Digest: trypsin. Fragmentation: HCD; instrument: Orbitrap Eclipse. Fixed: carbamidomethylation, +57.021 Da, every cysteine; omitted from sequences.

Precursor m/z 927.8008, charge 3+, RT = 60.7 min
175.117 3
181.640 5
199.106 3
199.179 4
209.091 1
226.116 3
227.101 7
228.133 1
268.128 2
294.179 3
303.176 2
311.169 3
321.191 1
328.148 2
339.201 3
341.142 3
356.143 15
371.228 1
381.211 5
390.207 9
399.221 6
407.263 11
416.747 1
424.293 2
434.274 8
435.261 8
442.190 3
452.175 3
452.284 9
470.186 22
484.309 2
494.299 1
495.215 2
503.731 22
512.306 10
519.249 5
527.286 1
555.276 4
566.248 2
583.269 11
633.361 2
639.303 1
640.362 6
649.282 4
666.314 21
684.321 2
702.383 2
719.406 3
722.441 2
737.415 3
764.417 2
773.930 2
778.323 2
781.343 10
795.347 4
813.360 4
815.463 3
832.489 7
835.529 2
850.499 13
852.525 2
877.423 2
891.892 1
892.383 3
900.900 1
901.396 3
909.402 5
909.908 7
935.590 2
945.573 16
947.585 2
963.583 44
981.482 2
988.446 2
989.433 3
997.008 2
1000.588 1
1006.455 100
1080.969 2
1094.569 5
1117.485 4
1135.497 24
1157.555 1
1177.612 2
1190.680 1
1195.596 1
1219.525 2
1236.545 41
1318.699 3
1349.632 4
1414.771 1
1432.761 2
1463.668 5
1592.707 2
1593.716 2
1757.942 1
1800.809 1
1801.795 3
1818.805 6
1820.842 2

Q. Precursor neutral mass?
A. 2780.381 Da. Working: subtract the proton mass 1.00728 from the m/z, then multiply by 3.

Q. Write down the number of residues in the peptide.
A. A total of 24 residues.

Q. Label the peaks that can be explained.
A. 175.117 = y1 +R, 303.176 = y2 +Q, 390.207 = y3 +S, 519.249 = y4 +E, 666.314 = y5 +F, 781.343 = y6 +D, 909.402 = y7 +Q, 1006.455 = y8 +P, 503.731 = y8^2, 1135.497 = y9 +E, 1236.545 = y10 +T, 1349.632 = y11 +L, 1463.668 = y12 +N, 1592.707 = y13 +E, 1818.805 = y15 +PE, 909.908 = y15^2, 226.116 = b2 +QP, 339.201 = b3 +L, 452.284 = b4 +I, 737.415 = b7 +PTS, 850.499 = b8 +L, 963.583 = b9 +I, 1432.761 = b13, 892.383 = y7-17, 988.446 = y8-18, 989.433 = y8-17, 495.215 = y8-17^2, 1117.485 = y9-18, 1219.525 = y10-17, 1800.809 = y15-18, 900.900 = y15-18^2, 901.396 = y15-17^2, 209.091 = b2-17, 321.191 = b3-18, 434.274 = b4-18, 435.261 = b4-17, 633.361 = b6-17, 719.406 = b7-18, 832.489 = b8-18, 945.573 = b9-18, 424.293 = a4, 935.590 = a9, 199.106 = int. PT, 227.101 = int. PE, 228.133 = int. NL, 328.148 = int. TEP, 341.142 = int. PQD, 356.143 = int. PEE, 399.221 = int. IPTS, 470.186 = int. PEEN, 512.306 = int. PTSLI, 583.269 = int. PEENL, 684.321 = int. PEENLT, 1593.716 = y13+i

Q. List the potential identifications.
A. QPLIPTSLIPEENLTEPQDFESQR
Conf.: 99%